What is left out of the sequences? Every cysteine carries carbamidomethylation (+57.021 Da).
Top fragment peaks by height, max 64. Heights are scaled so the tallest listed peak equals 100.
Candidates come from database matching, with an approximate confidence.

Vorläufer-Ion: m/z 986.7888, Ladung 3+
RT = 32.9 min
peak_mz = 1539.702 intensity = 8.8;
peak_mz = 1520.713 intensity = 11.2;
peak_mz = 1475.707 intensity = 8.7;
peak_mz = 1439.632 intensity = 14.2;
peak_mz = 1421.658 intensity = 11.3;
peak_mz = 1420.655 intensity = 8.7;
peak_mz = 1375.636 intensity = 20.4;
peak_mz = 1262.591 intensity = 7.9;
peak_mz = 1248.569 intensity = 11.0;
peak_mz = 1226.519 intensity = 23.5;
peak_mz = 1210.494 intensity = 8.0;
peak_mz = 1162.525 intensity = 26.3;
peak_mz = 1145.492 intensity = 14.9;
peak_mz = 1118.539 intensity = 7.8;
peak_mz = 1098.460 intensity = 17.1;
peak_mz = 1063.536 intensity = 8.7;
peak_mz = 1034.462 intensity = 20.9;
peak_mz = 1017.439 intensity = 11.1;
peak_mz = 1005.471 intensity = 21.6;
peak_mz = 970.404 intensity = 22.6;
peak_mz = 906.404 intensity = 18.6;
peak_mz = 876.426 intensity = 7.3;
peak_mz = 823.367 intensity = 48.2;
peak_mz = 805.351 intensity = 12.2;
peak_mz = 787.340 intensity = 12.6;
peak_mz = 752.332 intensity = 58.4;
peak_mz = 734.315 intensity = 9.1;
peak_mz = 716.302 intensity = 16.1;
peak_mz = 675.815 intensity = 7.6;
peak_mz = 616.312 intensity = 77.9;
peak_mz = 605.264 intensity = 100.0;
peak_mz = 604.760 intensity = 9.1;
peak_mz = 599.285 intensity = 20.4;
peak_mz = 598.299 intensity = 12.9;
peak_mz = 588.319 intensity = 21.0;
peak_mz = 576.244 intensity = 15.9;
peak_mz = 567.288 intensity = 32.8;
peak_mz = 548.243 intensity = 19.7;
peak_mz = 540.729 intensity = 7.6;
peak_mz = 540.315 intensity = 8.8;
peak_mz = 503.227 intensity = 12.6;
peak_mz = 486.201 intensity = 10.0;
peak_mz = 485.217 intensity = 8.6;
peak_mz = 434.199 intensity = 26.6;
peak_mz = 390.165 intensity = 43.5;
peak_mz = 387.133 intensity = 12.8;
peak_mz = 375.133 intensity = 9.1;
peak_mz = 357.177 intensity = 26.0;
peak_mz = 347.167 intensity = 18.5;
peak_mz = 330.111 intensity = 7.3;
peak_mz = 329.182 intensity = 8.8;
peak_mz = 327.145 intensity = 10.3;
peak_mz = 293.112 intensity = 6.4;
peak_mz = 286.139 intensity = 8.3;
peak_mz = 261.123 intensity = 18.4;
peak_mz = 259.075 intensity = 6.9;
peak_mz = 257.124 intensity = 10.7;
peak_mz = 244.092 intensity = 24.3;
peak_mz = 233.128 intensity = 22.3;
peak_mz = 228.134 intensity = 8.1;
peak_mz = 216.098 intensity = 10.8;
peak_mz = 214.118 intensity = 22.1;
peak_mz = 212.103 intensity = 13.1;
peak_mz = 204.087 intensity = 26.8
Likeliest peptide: KMNEIPYEWGTAVNVQQM(ox)AFGNSGDR - confident, 99%
Modified residues: oxidation on M18 | Calculated monoisotopic mass: 2957.3436 Da | Matched intensity: 79% | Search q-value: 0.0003
Explained peaks: 347.167 y3, 434.199 y4, 548.243 y5, 605.264 y6, 752.332 y7, 823.367 y8, 970.404 y9, 1098.460 y10, 1226.519 y11, 1439.632 y13, 503.227 b4, 616.312 b5, 876.426 b7, 1005.471 b8, 1248.569 b10, 1420.655 b12, 734.315 y7-H2O, 805.351 y8-H2O, 906.404 y9-CH4SO, 1034.462 y10-CH4SO, 540.729 y10-H2O++, 1162.525 y11-CH4SO, 604.760 y11-H2O++, 1375.636 y13-CH4SO, 485.217 b4-H2O, 486.201 b4-NH3, 598.299 b5-H2O, 599.285 b5-NH3, 588.319 a5, 214.118 internal VN, 216.098 internal NE-CO, 228.134 internal VQ, 233.128 internal PY-CO, 244.092 internal NE, 257.124 internal QQ, 261.123 internal PY, 293.112 internal YE, 329.182 internal GTAV, 357.177 internal NEI, 375.133 internal MNE, 390.165 internal PYE, 576.244 internal PYEW, 1421.658 b12 13C

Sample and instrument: enzyme=trypsin. The instrument was Q Exactive, and the fragmentation method was HCD.